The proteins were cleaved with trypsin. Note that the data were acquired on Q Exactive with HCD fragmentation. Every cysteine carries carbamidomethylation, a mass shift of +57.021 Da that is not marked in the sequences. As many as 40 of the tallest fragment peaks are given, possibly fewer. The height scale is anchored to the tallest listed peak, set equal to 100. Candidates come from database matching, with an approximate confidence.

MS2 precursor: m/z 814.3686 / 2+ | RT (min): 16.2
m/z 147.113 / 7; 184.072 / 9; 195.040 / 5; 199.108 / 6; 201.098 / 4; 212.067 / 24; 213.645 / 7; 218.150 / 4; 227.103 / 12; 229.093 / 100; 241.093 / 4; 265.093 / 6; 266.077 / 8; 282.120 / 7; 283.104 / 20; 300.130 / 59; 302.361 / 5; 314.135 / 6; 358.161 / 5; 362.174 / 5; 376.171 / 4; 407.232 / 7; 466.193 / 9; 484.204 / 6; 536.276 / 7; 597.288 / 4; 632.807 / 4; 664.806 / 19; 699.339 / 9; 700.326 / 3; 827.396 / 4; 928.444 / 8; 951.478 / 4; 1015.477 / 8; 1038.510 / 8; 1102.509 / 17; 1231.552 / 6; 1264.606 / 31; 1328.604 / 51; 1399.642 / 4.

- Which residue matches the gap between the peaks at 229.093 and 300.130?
  Taking the difference yields 71.037, in agreement with alanine (A), residue mass 71.037.

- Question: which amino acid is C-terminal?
  Lysine (K)

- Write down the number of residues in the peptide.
  The peptide has 14 residues.

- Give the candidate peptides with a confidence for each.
  NNAPESSTQYEM[+15.9949]LK (99%)

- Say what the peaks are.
  229.093 [b2]; 300.130 [b3]; 1328.604 [y11]; 1264.606 [y11-64]; 212.067 [b2-17]; 283.104 [b3-17]; 664.806 [y11^2]; 1102.509 [y9]; 227.103 [int(PE)]; 699.339 [y5]; 1015.477 [y8]; 928.444 [y7]; 1038.510 [y9-64]; 536.276 [y4]; 407.232 [y3]; 147.113 [y1]; 282.120 [b3-18]; 1231.552 [y10]; 314.135 [int(PES)]; 199.108 [int(PE-28)]; 1399.642 [y12]; 632.807 [y11-64^2]; 201.098 [a2]; 951.478 [y8-64]; 827.396 [y6]; 700.326 [y12^2]

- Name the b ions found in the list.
  b2 and b3.

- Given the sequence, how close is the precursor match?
  The error is +1.9 ppm relative to the theoretical m/z of 814.3671.

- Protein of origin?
  N,N'-diacetyllegionaminic acid synthase (neuB, Q5ZXH9), residues 74 to 87.

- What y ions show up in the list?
  y1, y3, y4, y5, y6, y7, y8, y9, y10, y11 and y12.